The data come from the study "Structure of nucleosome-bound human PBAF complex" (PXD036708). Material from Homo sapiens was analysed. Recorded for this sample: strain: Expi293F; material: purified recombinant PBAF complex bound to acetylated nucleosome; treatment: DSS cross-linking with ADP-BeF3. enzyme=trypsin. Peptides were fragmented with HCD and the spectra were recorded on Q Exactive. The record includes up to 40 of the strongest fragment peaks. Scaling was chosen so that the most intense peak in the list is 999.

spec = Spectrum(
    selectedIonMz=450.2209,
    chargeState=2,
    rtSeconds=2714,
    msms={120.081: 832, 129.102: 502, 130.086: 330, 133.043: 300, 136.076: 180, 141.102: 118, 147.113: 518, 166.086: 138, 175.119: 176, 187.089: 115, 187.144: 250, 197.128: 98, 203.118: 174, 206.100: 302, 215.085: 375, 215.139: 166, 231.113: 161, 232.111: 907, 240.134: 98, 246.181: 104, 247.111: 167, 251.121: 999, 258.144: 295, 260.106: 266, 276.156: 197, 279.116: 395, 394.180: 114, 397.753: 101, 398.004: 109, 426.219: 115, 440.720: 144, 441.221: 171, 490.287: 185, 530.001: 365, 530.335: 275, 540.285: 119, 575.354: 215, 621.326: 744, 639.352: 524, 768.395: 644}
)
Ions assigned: y1 = 147.11, y2 = 276.16, y4 = 490.29, y5 = 621.33, y6 = 768.40, b2 = 279.12, y1-H2O = 129.10, y1-NH3 = 130.09, y2-H2O = 258.14, a2 = 251.12, p-H2O(2+) = 441.22, internal TI-CO = 187.14, internal TI-H2O = 197.13, internal TI = 215.14, immonium F = 120.08
Top hit: MFMTIEK
Conf.: confident
Modified residues: none
Molecular formula: C40H66N8O11S2
Theoretical neutral mass: 898.4292 Da
Error: -2.2 ppm
Explained intensity: 53%
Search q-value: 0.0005
Protein match: SWI/SNF complex subunit SMARCC2 (SMARCC2, Q8TAQ2)
Taxon: Homo sapiens
Termini: one end was not made by the enzyme